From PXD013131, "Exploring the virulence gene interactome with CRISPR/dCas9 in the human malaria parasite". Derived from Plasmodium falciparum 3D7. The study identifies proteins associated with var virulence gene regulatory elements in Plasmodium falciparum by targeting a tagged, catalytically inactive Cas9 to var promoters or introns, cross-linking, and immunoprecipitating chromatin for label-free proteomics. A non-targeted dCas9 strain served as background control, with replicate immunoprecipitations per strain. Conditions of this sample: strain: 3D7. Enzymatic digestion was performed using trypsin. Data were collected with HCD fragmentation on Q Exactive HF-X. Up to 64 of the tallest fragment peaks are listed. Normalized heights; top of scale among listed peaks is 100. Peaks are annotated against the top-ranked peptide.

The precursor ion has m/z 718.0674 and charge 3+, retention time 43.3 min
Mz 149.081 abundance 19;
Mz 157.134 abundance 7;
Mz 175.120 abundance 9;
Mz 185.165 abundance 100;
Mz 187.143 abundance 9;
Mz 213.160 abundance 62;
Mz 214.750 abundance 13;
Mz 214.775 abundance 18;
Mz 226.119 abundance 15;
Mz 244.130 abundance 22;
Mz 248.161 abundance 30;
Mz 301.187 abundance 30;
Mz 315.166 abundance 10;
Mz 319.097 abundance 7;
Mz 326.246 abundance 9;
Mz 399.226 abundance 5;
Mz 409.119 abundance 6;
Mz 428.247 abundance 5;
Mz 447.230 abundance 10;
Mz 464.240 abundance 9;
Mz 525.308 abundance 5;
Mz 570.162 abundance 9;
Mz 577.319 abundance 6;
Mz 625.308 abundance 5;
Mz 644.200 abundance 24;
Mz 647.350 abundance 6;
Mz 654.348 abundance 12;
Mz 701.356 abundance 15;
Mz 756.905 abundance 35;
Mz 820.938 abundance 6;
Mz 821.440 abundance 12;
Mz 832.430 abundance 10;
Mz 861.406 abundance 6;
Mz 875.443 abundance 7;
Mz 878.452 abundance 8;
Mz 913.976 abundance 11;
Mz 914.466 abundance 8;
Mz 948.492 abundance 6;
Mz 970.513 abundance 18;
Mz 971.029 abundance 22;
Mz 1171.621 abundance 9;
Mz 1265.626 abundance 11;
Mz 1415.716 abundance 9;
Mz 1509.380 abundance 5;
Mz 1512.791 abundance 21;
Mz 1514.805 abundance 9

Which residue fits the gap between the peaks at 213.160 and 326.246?
Measured gap 113.086 versus residue mass 113.084: a match to leucine or isoleucine (L/I).

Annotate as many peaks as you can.
y2 at 248.161 | y4 at 464.240 | y5 at 577.319 | y8 at 948.492 | y12 at 1415.716 | y13 at 1512.791 | y13++ at 756.905 | y14++ at 820.938 | y15++ at 878.452 | y16++ at 913.976 | y17++ at 970.513 | y17+++ at 647.350 | b2 at 213.160 | b3 at 326.246 | a2 at 185.165 | DK internal at 244.130 | ADK internal at 315.166 | VLAD internal at 399.226 | LADK internal at 428.247 | y14++ 13C at 821.440

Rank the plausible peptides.
IVLADKPPIQEENKITDTK
Assignment confidence: 99%